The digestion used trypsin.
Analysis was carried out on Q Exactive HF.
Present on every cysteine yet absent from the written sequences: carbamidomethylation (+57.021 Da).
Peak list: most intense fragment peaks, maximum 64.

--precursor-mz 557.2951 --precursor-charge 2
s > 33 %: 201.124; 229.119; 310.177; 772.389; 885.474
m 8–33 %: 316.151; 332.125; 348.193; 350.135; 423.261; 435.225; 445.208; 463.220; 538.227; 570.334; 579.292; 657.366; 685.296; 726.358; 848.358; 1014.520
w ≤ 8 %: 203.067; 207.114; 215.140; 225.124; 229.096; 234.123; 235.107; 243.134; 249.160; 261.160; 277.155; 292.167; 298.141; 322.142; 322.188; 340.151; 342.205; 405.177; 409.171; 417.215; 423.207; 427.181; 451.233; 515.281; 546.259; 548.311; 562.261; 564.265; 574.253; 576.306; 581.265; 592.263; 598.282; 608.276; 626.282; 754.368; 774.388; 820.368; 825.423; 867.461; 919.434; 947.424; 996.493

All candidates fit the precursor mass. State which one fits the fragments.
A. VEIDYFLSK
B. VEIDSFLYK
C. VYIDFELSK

The answer is B, VEIDSFLYK.

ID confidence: confident
Marked peaks: 201.124 = a2+, 229.119 = b2+, 885.474 = y7+, 310.177 = y2+, 772.389 = y6+, 657.366 = y5+, 463.220 = int(IDSF), 1014.520 = y8+, 350.135 = int(DSF), 423.261 = y3+, 332.125 = int(DSF-H2O), 348.193 = int(SFL), 316.151 = int(IDS), 570.334 = y4+, 235.107 = int(SF), 298.141 = int(IDS-H2O), 215.140 = int(EI-CO), 207.114 = int(SF-CO), 292.167 = y2-H2O+, 342.205 = b3+, 243.134 = int(EI), 261.160 = int(FL), 225.124 = int(EI-H2O), 277.155 = y4-NH3++, 203.067 = int(DS), 867.461 = y7-H2O+